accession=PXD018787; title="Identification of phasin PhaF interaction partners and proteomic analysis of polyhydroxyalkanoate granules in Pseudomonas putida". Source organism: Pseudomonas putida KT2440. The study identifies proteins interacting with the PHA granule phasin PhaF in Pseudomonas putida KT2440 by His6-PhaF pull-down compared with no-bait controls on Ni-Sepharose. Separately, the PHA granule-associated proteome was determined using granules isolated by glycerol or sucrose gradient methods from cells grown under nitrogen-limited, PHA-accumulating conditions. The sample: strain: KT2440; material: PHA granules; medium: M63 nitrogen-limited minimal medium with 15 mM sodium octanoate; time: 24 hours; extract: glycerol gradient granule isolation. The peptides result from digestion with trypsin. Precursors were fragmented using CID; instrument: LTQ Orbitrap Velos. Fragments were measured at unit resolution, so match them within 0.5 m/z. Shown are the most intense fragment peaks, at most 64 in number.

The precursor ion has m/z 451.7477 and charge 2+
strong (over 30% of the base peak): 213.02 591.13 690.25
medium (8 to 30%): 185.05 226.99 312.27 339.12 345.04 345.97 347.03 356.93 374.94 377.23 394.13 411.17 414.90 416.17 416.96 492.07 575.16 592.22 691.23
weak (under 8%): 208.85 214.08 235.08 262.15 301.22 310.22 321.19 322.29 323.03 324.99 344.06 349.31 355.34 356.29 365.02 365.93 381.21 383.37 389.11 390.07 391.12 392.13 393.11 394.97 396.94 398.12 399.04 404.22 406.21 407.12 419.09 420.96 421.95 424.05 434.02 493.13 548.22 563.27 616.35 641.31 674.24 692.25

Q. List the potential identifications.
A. LVVVDDSR
Assignment confidence: 99%

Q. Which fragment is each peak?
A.
| m/z | ion |
|---|---|
| 185.05 | a2 |
| 213.02 | b2 |
| 262.15 | y2 |
| 312.27 | b3 |
| 377.23 | y3 |
| 411.17 | b4 |
| 492.07 | y4 |
| 493.13 | y4+i |
| 591.13 | y5 |
| 592.22 | y5+i |
| 641.31 | b6 |
| 690.25 | y6 |
| 691.23 | y6+i |

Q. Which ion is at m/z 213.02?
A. m/z 213.02 is b2: the first 2 residues (LV), charge 1+.